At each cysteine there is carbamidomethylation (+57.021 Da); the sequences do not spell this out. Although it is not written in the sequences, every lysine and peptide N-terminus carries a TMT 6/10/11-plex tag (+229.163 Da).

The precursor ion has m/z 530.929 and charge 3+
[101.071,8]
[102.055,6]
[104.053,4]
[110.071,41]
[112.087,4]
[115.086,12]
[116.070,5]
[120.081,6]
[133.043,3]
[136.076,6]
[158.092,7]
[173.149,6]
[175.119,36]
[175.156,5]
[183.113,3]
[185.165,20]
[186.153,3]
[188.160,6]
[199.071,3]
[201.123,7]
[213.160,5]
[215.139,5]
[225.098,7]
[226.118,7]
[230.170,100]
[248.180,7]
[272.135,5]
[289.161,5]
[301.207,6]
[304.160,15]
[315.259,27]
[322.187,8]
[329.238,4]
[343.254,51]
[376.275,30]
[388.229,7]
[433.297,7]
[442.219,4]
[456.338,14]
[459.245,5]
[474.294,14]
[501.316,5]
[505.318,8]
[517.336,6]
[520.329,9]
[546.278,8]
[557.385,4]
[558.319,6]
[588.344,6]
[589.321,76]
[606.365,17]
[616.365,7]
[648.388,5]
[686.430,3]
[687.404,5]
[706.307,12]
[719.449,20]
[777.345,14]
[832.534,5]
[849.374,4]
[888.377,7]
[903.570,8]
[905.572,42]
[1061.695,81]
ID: LMDPQACSHFR - almost certain
Chemical formula: C65[13C]4H108N19[15N]O19S2; Calculated mass: 1589.7646 Da; Share of listed intensity explained: 49%; Species: Homo sapiens; Neutral mass: 1589.765 Da; Order not shown by the fragments: P4-Q5
Annotated peaks:
- 230.17: tag ion
- 589.32: b3
- 343.25: b1
- 110.07: imm H
- 175.12: y1
- 315.26: a1
- 777.35: y6
- 474.29: b2
- 706.31: y5
- 322.19: y2
- 546.28: y4
- 101.07: imm Q
- 158.09: y1-17
- 888.38: y7-17
- 120.08: imm F
- 459.25: y3
- 104.05: imm M
- 442.22: y3-17
- 112.09: imm R-17
- 133.04: imm C(cam)

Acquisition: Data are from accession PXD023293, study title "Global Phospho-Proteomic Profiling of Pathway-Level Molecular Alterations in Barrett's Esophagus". The sample derives from Homo sapiens. Experimental condition: material: esophageal biopsy; multiplexed: Barrett's esophagus, paired adjacent normal and non-Barrett's control biopsies. The sample was digested using trypsin. Run on Q Exactive HF-X. Peaks come from MaxQuant's processed lists, in which most multiply charged fragments are given as 1+.